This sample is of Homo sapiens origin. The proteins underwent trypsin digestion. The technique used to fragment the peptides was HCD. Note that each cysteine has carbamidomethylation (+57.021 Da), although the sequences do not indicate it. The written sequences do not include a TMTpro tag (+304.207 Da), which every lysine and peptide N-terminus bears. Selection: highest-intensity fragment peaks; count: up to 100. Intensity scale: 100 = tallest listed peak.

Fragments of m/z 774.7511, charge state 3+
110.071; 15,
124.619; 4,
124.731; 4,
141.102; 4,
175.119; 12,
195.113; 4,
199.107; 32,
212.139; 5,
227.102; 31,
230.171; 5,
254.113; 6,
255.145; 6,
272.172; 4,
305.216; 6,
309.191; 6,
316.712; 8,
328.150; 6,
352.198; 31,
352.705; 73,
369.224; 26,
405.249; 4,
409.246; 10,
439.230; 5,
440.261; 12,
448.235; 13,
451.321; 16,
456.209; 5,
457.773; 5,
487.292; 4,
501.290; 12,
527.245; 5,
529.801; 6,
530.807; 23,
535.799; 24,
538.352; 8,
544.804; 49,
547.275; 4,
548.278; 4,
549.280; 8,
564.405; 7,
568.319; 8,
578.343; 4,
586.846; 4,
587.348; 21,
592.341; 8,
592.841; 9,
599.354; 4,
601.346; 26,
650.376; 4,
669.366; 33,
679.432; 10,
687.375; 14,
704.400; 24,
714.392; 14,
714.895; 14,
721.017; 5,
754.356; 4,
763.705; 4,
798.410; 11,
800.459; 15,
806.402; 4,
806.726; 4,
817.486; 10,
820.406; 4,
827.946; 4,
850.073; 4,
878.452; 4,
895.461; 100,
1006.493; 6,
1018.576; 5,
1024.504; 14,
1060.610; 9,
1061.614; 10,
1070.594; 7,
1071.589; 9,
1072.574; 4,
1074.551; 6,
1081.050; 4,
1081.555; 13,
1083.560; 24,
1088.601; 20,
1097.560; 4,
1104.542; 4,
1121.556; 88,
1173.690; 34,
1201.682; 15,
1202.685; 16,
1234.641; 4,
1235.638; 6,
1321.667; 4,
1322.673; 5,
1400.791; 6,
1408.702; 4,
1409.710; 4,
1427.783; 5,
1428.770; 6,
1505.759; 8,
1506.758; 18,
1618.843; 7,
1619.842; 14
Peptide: RQDLPSSLPEPETQAPPR (prob. 0.99)
Calculated monoisotopic mass: 2321.2300 Da
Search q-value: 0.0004
Source protein: Protein phosphatase 1F (PPM1F, P49593)
Organism: Homo sapiens
Precursor neutral mass: 2321.231 Da
Order not shown by the fragments: R1-D3
Assignments:
y(1)	175.119
internal PP	195.113
internal PE-CO	199.107
internal PE	227.102
y(2)-NH3	255.145
y(2)	272.172
intact tag	305.216
internal PET	328.150
y(3)-NH3	352.198
b(3)²⁺	352.705
y(3)	369.224
b(4)²⁺	409.246
y(8)-H2O²⁺	439.230
y(4)	440.261
y(8)²⁺	448.235
internal PETQ	456.209
b(5)²⁺	457.773
b(6)²⁺	501.290
internal PETQA	527.245
b(7)-H2O²⁺	535.799
b(7)²⁺	544.804
y(5)	568.319
b(8)-H2O²⁺	592.341
b(8)-H2O²⁺ isotope	592.841
b(8)²⁺	601.346
y(6)	669.366
b(3)-NH3	687.375
b(3)	704.400
b(10)²⁺	714.392
b(10)²⁺ isotope	714.895
y(7)	798.410
b(4)-NH3	800.459
b(4)	817.486
y(8)	895.461
y(9)-H2O	1006.493
y(9)	1024.504
a(7)	1060.610
a(7) isotope	1061.614
b(7)-H2O	1070.594
b(7)-H2O isotope	1071.589
b(7)	1088.601
y(10)	1121.556
a(8)	1173.690
b(8)	1201.682
b(8) isotope	1202.685
y(11)	1234.641
y(12)	1321.667
y(12) isotope	1322.673
y(13)	1408.702
y(13) isotope	1409.710
b(10)	1427.783
y(14)	1505.759
y(15)	1618.843